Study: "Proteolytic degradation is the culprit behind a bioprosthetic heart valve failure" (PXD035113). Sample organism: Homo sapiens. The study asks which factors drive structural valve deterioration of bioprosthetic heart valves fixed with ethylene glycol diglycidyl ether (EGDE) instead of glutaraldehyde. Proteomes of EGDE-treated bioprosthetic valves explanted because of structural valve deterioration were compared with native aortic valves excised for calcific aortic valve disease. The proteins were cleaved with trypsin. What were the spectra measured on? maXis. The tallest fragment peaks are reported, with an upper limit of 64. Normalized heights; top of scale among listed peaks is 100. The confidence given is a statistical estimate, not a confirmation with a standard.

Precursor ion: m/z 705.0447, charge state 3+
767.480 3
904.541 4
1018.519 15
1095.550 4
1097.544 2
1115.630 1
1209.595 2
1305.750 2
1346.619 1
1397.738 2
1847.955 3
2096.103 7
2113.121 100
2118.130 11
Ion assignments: 1095.55 [y10]; 1209.60 [y11 +N]; 767.48 [b6]; 904.54 [b7 +H]; 1115.63 [b9 +NP]; 1847.96 [b16-H2O]; 2113.12 [p]
Best hit: (cam)-VRVELLHNPAFC(cam)SLATTK 30% / VRVE(cam)LLHNPAFC(cam)SLATTK 5% / something else 65%
Measured neutral mass: 2112.112 Da